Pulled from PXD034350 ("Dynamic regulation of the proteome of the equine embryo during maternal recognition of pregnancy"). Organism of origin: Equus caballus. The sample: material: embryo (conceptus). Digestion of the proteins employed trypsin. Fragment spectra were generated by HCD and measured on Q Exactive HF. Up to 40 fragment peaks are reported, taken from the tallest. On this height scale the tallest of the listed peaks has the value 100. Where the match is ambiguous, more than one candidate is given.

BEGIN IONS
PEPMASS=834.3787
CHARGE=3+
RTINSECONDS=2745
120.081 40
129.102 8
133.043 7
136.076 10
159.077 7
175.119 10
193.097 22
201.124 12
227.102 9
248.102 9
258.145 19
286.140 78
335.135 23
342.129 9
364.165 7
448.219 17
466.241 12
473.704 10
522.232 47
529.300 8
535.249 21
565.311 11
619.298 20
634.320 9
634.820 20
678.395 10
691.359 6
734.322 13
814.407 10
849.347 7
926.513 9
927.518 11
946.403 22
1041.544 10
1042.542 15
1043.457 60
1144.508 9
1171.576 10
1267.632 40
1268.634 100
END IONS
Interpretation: (+57.02)-YNLSPSIFFC(+57.02)ATPPDDGNLC(+57.02)R
Confidence: 75%
Runners-up: something unlisted - 25%
What each peak is: 120.08 is imm. F, 133.04 is imm. C(cam), 136.08 is imm. Y, 175.12 is y(1)+, 193.10 is a(1)+, 201.12 is int(LS), 335.14 is b(2)+, 448.22 is b(3)+, 473.70 is y(8)++, 522.23 is y(9)++, 535.25 is b(4)+, 619.30 is y(5)+, 734.32 is y(6)+, 814.41 is b(7)-H2O+, 849.35 is y(7)+, 946.40 is y(8)+, 1043.46 is y(9)+, 1144.51 is y(10)+